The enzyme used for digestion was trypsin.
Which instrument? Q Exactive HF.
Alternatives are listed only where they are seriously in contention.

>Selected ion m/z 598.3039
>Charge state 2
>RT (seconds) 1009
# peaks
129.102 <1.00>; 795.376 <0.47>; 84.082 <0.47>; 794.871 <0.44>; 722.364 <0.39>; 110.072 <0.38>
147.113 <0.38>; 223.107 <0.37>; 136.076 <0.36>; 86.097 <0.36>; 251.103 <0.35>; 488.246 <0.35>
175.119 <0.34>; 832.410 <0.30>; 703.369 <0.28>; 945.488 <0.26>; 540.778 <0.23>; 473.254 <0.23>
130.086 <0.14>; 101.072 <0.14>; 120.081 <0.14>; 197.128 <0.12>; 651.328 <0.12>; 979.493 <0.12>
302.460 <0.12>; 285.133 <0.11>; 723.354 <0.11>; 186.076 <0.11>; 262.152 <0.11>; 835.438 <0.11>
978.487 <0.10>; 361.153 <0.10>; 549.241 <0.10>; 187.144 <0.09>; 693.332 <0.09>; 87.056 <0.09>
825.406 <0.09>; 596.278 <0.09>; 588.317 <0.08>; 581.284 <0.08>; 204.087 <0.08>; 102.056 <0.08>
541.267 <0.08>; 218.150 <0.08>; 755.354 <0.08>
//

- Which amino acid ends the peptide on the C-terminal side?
  Arginine, i.e. R.

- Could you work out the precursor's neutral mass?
  Neutral mass: 1194.593 Da; formula: (m/z − 1.00728) × 2.

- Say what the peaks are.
  imm(K-NH3) (84.082), imm(L/I) (86.097), imm(E) (102.056), imm(Y) (136.076), y(1) (175.119), a(2) (223.107), b(2) (251.103), y(2) (262.152), y(8) 2+ (473.254), y(4) (488.246), y(6) (703.369), y(7) (832.410), y(8) (945.488)

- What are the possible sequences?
  SYLESKPESR [0.99]

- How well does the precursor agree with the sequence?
  Compared with the calculated m/z (598.3013), the error amounts to +4.3 ppm.

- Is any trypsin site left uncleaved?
  None were missed.